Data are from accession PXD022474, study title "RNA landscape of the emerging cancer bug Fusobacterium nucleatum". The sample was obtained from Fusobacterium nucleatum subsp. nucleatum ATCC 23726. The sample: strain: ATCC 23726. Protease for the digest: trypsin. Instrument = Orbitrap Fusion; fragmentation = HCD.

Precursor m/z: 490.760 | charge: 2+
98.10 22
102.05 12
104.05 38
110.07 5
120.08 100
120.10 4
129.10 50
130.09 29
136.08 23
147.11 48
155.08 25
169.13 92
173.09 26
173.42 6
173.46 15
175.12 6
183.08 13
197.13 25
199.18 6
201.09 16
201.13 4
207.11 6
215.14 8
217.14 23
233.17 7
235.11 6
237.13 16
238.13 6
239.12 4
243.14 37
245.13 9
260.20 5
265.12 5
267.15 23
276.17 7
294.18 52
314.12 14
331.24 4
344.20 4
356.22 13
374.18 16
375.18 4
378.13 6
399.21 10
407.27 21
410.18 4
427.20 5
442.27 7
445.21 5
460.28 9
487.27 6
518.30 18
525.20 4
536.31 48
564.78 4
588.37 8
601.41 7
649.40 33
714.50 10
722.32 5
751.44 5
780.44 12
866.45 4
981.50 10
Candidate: EAMIELFK 0.35; alternatively EAMLELFK 0.30; alternatively EAMIEIFK 0.30
The sequence fits with Ile and with Leu.
Precursor neutral mass: 979.505 Da
Interpreted peaks under the best match:
102.05 → a1
104.05 → M immonium
120.08 → F immonium
129.10 → y1-H2O
130.09 → y1-NH3
147.11 → y1
173.09 → a2
183.08 → b2-H2O
201.09 → b2
215.14 → internal-IE-CO
217.14 → internal-MI-CO
243.14 → internal-IE
245.13 → internal-MI
276.17 → y2-H2O
294.18 → y2
314.12 → b3-H2O
356.22 → internal-IEL
374.18 → internal-MIE
407.27 → y3
427.20 → b4-H2O
445.21 → b4
518.30 → y4-H2O
536.31 → y4
649.40 → y5
780.44 → y6